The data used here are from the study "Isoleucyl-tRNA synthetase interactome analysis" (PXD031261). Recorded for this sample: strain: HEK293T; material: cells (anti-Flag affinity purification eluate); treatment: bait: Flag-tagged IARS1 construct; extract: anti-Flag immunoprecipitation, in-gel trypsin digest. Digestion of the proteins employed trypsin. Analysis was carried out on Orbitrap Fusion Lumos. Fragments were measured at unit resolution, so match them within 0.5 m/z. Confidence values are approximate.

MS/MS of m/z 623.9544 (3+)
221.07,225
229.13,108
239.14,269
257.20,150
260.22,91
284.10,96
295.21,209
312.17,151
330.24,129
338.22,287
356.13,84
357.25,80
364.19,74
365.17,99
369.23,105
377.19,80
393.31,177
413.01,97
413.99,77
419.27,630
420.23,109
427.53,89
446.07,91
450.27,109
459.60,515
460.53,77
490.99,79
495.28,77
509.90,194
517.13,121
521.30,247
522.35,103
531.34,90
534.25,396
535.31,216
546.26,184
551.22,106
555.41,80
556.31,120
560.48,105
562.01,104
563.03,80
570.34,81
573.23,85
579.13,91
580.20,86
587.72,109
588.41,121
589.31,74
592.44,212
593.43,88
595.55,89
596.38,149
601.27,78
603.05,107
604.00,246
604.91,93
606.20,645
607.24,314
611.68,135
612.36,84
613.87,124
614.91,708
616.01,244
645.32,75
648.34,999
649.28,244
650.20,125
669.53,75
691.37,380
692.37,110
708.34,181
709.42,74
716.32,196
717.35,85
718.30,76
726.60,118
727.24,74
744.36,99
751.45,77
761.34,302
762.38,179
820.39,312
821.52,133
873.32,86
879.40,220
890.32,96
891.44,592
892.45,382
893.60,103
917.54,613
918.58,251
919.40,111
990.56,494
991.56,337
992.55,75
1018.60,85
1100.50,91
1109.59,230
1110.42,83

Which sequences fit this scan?
1. KEIC[Carbamidomethyl]NAYTELNDPM[Oxidation]R, 99%

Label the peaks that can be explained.
y3: 419.27
y3 M+1: 420.23
b8++: 490.99
b4: 531.34
y4: 534.25
b9++: 555.41
b5: 645.32
y5: 648.34
y5 M+1: 649.28
b6: 716.32
b6 M+1: 717.35
b12++: 726.60
y6-NH3: 744.36
y6: 761.34
y6 M+1: 762.38
b7: 879.40
b9: 1109.59
b9 M+1: 1110.42